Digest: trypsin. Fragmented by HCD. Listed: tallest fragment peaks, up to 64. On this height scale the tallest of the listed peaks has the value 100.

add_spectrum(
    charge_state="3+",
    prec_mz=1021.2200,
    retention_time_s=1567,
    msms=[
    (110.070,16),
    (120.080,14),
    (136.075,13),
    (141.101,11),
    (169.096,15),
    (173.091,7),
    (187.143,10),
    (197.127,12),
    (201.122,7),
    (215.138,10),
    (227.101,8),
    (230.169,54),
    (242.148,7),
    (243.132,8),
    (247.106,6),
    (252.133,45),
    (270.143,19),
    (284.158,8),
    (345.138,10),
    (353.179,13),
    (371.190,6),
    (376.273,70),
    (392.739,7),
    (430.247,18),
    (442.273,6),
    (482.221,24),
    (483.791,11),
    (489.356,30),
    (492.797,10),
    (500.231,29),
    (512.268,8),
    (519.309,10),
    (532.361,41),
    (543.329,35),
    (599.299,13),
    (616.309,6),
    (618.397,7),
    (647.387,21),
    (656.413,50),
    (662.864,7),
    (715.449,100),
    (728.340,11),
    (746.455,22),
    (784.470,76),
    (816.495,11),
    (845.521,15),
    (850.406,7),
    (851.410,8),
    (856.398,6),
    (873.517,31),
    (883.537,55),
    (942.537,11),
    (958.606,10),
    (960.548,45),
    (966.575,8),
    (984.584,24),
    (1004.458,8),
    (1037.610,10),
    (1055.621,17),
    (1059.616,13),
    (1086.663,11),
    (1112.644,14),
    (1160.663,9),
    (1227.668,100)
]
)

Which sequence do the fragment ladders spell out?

The precursor's neutral mass is 3060.638 Da, given m/z 1021.2200 and charge 3+.

The y series is read from the C-terminus and starts from water plus a proton (19.018):
y1 376.273: +357.255 = K(+229.16)
y2 489.356: +113.083 = L/I
y3 618.397: +129.041 = E
y4 715.449: +97.052 = P
y5 816.495: +101.046 = T
y6 873.517: +57.022 = G
y7 960.548: +87.031 = S
y8 1059.616: +99.068 = V
y9 1160.663: +101.047 = T
Last y ion to whole peptide (MH+): 1900.98 = residues left unassigned

b series (read from the N-terminus; start 1.007, a proton):
b2 430.247: +429.240 = possibly A + E, after taking off the terminal +229.16 (order not shown)
b3 543.329: +113.082 = L/I
b4 656.413: +113.084 = L/I
b5 784.470: +128.057 = Q
b6 883.537: +99.067 = V
b7 984.584: +101.047 = T
b8 1055.621: +71.037 = A
b9 1112.644: +57.023 = G
b10 1227.668: +115.024 = D

Across the two ladders, b 1227.668 to the complement of y 1160.663: 674.32 = residues left unassigned

Putting the steps together: [429.240 Da]LLQVTAGD[674.32 Da]TVSGTPELK(+229.16). This is not a full sequence. L stands for leucine or isoleucine, which have the same mass.

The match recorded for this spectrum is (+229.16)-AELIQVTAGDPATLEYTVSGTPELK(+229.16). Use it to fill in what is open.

429.240 Da is (+229.16)-AE, whose residues add up to 429.243.
674.32 Da is PATLEY, whose residues add up to 674.328.
Its calculated mass is 3060.664 Da, and the precursor gives 3060.638.

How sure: 0.99
Ions assigned: y1 376.273, y2 489.356, y3 618.397, y4 715.449, y5 816.495, y6 873.517, y7 960.548, y8 1059.616, y9 1160.663, b2 430.247, b3 543.329, b4 656.413, b5 784.470, b6 883.537, b7 984.584, b8 1055.621, b9 1112.644, b10 1227.668, y7-H2O 942.537, b7-H2O 966.575, b8-H2O 1037.610, int PA-CO 141.101, int PA 169.096, int TA 173.091, int TL-CO 187.143, int TL-H2O 197.127, int VT 201.122, int TL 215.138, int PE 227.101, int IQ 242.148, int EL 243.132, int PAT-H2O 252.133, int PAT 270.143, int TAGD 345.138, int PATLE 512.268, Imm-Y 136.075, whole tag 230.169